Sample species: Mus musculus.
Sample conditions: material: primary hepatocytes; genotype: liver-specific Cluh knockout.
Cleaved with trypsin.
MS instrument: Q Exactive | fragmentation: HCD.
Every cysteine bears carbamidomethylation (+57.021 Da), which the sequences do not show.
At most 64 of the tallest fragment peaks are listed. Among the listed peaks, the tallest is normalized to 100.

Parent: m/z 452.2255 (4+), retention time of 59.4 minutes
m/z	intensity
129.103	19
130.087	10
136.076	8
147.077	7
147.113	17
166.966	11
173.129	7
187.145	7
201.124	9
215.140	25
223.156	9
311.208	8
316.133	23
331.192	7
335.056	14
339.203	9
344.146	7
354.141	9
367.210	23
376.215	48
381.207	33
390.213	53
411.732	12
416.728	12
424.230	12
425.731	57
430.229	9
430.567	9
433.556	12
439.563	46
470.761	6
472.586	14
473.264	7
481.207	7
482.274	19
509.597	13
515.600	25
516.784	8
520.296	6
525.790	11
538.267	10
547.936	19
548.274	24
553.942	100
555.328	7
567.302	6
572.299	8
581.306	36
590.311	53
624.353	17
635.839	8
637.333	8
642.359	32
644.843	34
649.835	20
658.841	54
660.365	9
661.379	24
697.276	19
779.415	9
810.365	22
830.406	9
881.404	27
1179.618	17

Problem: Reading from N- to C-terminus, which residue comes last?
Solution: G, glycine.

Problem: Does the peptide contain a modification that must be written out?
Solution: Modifications to report: none.

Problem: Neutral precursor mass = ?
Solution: With 1.00728 as the proton mass, (m/z − 1.00728) × 4 = 1804.873 Da.

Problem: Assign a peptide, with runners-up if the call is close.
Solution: EGRVISHAISEHVEDAG
ID confidence: firm
Runners-up: n/a

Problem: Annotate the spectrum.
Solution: 147.077 is y(2) +AG, 555.328 is b(5), 642.359 is b(6) +S, 779.415 is b(7) +H, 390.213 is b(7)^2, 425.731 is b(8)^2 +A, 482.274 is b(9)^2 +I, 525.790 is b(10)^2 +S, 1179.618 is b(11) +E, 590.311 is b(11)^2, 658.841 is b(12)^2 +H, 439.563 is b(12)^3, 472.586 is b(13)^3 +V, 515.600 is b(14)^3 +E, 830.406 is b(15)^2 +D, 553.942 is b(15)^3, 424.230 is b(4)-H2O, 624.353 is b(6)-H2O, 381.207 is b(7)-H2O^2, 416.728 is b(8)-H2O^2, 473.264 is b(9)-H2O^2, 516.784 is b(10)-H2O^2, 581.306 is b(11)-H2O^2, 649.835 is b(12)-H2O^2, 173.129 is int(IS-CO), 201.124 is int(IS), 344.146 is int(VED), 354.141 is int(SEH), 481.207 is int(HVED)